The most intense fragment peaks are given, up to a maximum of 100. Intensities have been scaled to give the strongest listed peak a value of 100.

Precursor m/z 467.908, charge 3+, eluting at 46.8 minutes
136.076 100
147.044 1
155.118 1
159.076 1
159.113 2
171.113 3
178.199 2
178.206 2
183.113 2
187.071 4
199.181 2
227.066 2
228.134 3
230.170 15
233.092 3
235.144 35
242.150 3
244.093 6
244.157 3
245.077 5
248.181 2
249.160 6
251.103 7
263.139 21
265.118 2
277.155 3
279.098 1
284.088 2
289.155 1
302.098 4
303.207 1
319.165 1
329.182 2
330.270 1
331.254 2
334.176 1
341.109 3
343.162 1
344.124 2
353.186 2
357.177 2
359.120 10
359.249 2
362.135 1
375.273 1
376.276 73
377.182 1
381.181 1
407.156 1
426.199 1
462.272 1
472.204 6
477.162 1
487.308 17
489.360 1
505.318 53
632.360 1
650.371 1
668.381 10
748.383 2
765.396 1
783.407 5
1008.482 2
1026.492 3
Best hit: VYIGGEDYEK[+229.1629] - very high, 99%
PTMs: a TMT 6/10/11-plex tag on K10
Chemical formula: C61[13C]4H97N12[15N]O21
Explained intensity: 87%
Bonds covered: 6 of 9
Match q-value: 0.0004
From protein: Indolethylamine N-methyltransferase (Inmt, P40936)
Position in protein: 5-14
Order not shown by the fragments: V1-Y2, G4-E6
Assignments:
y1	376.28
y2	505.32
y3	668.38
y4	783.41
y7	1026.49
b2	263.14
y1-NH3	359.25
y2-H2O	487.31
y2-H2O++	244.16
y3-H2O	650.37
y4-H2O	765.40
y7-H2O	1008.48
a2	235.14
int(GE-CO)	159.08
int(IG)	171.11
int(GE)	187.07
int(ED-H2O)	227.07
int(IGG)	228.13
int(GGE)	244.09
int(ED)	245.08
int(YI-CO)	249.16
int(DY-CO)	251.10
int(YI)	277.16
int(DY)	279.10
int(GED-H2O)	284.09
int(GED)	302.10
int(YIG)	334.18
int(IGGE)	357.18
int(GGED)	359.12
imm. Y	136.08
intact tag	230.17

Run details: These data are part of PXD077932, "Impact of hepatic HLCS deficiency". Organism: Mus musculus. The peptides result from digestion with trypsin. Acquisition details: instrument Orbitrap Fusion Lumos, fragmentation HCD.